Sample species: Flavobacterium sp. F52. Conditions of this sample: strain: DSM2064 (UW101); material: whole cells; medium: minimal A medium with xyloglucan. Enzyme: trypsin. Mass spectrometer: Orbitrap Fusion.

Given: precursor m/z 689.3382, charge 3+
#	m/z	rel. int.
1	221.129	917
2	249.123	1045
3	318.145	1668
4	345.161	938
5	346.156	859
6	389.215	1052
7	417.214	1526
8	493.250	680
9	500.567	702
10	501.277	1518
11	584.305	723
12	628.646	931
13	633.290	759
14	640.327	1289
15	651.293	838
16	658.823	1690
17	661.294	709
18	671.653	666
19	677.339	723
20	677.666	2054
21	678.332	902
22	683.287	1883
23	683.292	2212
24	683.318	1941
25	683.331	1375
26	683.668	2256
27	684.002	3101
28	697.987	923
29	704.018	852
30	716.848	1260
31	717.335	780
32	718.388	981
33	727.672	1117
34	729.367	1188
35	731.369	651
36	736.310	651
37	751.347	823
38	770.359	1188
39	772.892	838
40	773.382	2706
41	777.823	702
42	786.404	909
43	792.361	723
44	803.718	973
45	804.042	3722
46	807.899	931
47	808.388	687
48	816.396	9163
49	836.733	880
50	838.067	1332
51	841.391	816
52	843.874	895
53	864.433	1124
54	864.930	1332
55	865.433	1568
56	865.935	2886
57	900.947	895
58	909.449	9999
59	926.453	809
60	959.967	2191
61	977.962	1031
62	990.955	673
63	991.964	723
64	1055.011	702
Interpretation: FTSVSIDVTMHSSDEVIAK 90%
Elemental formula: C89H144N22O32S; Precursor mass error: -5.3 ppm; Cleavages seen: 7 of 18; Precursor neutral mass: 2064.993 Da; Residues the ladder does not order: I6-D7, V8-M10, H11-K19
Marked peaks:
a2	221.129
b2	249.123
b3-H2O	318.145
b4-H2O	417.214
y9²⁺	493.250
y12²⁺	658.823
p-H2O³⁺	683.331
p-NH3³⁺	683.668
p-NH3³⁺ iso1	684.002
y14²⁺	772.892
y15-NH3²⁺	807.899
y15²⁺	816.396
y16²⁺	865.935
y17-NH3²⁺	900.947
y17²⁺	909.449
y18²⁺	959.967